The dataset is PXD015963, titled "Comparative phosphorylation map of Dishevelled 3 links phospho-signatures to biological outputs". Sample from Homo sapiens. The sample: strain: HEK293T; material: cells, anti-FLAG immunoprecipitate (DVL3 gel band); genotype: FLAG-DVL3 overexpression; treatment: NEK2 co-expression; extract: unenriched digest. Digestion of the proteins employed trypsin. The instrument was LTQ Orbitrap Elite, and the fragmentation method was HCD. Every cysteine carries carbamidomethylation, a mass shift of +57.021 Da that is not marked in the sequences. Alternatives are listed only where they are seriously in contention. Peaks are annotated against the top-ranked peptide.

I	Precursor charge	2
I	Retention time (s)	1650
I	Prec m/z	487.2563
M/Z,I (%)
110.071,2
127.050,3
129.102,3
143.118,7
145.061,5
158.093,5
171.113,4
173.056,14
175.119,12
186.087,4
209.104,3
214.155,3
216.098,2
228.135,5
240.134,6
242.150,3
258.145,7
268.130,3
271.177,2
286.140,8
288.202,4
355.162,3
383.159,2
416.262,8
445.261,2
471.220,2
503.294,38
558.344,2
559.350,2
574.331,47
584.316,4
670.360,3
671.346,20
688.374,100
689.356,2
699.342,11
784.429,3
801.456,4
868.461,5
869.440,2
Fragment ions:
- y1 +R, 175.119
- y2 +I, 288.202
- y3 +Q, 416.262
- y4 +S, 503.294
- y5 +A, 574.331
- y6 +N, 688.374
- y7 +L, 801.456
- b2 +DG, 173.056
- b3 +L, 286.140
- b5 +NA, 471.220
- y1-NH3, 158.093
- y2-NH3, 271.177
- y6-H2O, 670.360
- y6-NH3, 671.346
- y7-NH3, 784.429
- b3-H2O, 268.130
- b4-NH3, 383.159
- a2, 145.061
- a3, 258.145
- int GL-CO, 143.118
- int GL, 171.113
- int NA, 186.087
- int QI-CO, 214.155
- int SQ, 216.098
- int LN, 228.135
- int QI, 242.150
Candidate: DGLNASQIR
Reliability: almost certain
Alternatives: none
Modifications: none
Molecular formula: C39H68N14O15
Mass error: -0.8 ppm
Explained intensity: 86%
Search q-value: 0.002
Organism: Homo sapiens
Precursor neutral mass: 972.498 Da
Order not fixed by the main ion series: D1-G2